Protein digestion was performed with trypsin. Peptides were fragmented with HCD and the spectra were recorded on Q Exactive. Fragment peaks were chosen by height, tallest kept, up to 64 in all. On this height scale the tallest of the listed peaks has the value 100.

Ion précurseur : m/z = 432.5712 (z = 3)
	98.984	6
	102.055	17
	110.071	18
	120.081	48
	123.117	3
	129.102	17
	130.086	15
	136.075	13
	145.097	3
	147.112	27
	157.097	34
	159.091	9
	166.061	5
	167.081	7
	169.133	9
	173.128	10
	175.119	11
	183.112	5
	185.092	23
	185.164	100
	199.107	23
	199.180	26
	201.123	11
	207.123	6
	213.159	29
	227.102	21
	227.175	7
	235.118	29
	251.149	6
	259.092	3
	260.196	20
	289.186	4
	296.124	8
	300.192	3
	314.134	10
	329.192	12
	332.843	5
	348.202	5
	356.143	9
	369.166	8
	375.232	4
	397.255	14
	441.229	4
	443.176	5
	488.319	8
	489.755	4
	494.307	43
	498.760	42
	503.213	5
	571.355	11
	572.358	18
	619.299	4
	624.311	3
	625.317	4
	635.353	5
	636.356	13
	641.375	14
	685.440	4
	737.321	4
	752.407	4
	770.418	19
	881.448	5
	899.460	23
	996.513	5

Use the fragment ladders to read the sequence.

The precursor, m/z 432.5712 with charge state 3+, has neutral mass 1294.692 Da.

Beginning at water plus a proton (19.018), read the y ions from the C-terminus:
y1 147.112: +128.094 = K
y2 260.196: +113.084 = L/I
y3 397.255: +137.059 = H
y4 494.307: +97.052 = P
y5 641.375: +147.068 = F
y6 770.418: +129.043 = E
y8 996.513: +226.095 = a gap, perhaps E + P
Final y -> MH+: 299.19 = an unresolved gap

From a start of one proton (1.007), the b ions read from the N-terminal end:
b2 213.159: +212.152 = a gap, perhaps L/I + V
b3 300.192: +87.033 = S

So far the sequence reads {212.152}S{226.095}EFPHLK, with masses in place of the unread parts. Leu and Ile weigh the same, so both are written L.

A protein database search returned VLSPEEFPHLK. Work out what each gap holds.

212.152 Da is VL, whose residues add up to 212.152.
226.095 Da is PE, whose residues add up to 226.095.
Peptide mass: 1294.692 Da (calculated).

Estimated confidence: almost certain, 99%
Ions assigned: 102.055 imm(E), 110.071 imm(H), 120.081 imm(F), 129.102 y1-H2O, 130.086 y1-NH3, 147.112 y1, 157.097 int(SP-CO), 167.081 int(SP-H2O), 173.128 int(LS-CO), 183.112 int(LS-H2O), 185.092 int(SP), 185.164 a2, 199.107 int(PE-CO), 201.123 int(LS), 207.123 int(PH-CO), 213.159 b2, 227.102 int(PE), 235.118 int(PH), 251.149 int(HL), 259.092 int(EE), 260.196 y2, 296.124 int(SPE-H2O), 300.192 b3, 314.134 int(SPE), 332.843 y8^3+, 348.202 int(PHL), 356.143 int(PEE), 397.255 y3, 441.229 y7-H2O^2+, 443.176 int(SPEE), 489.755 y8-H2O^2+, 494.307 y4, 498.760 y8^2+, 503.213 int(PEEF), 641.375 y5, 737.321 int(PEEFPH), 752.407 y6-H2O, 770.418 y6, 996.513 y8